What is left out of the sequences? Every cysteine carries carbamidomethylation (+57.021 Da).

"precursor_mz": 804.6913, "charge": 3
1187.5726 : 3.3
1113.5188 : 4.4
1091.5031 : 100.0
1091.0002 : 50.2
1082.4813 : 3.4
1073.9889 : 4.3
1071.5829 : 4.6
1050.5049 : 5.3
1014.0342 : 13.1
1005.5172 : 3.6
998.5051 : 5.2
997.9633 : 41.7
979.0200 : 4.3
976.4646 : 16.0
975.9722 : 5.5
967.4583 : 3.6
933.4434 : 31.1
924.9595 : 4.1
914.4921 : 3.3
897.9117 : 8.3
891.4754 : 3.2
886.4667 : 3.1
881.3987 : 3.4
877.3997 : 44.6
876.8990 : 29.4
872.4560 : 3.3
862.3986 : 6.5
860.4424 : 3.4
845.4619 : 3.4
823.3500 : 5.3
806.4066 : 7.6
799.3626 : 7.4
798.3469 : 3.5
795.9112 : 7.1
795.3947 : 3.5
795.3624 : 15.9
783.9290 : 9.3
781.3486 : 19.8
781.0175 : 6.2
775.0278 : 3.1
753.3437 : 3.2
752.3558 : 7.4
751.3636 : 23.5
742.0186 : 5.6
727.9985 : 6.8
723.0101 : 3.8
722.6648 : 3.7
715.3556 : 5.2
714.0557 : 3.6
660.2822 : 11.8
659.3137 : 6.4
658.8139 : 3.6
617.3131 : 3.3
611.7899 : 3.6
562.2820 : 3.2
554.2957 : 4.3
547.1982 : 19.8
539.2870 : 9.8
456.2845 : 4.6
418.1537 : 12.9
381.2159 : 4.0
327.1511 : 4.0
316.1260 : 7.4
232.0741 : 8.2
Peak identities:
381.2159 → y3
539.2870 → y5
751.3636 → y7
1050.5049 → y10
1187.5726 → y11
658.8139 → y12 2+
715.3556 → y13 2+
795.3624 → y14 2+
876.8990 → y15 2+
933.4434 → y16 2+
997.9633 → y17 2+
1091.0002 → y18 2+
781.0175 → y19 3+
232.0741 → b2
418.1537 → b3
547.1982 → b4
660.2822 → b5
823.3500 → b6
862.3986 → y8-H2O
976.4646 → y9-NH3
1082.4813 → y18-NH3 2+
877.3997 → y15 2+ M+1
1091.5031 → y18 2+ M+1
Matches:
#1 ACWELYCLEHGIEPDGTFSK 99%
Formula: C107H154N26O34S2
Calculated monoisotopic mass: 2411.0562 Da
Precursor mass error: -1.7 ppm
Matched intensity: 68%
Cleavages seen: 13 of 19
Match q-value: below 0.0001
Neutral mass: 2411.052 Da
Stretches of unproven order: G11-E13, P14-D15, G16-T17, F18-K20

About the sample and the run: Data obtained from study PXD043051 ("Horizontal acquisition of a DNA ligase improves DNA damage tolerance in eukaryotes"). This sample is of Adineta vaga origin. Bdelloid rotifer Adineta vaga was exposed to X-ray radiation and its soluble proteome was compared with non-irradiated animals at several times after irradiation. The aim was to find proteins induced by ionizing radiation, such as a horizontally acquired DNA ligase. Conditions of this sample: material: whole animal soluble protein extract. Proteins were subjected to digestion with trypsin. Data acquired on timsTOF Pro.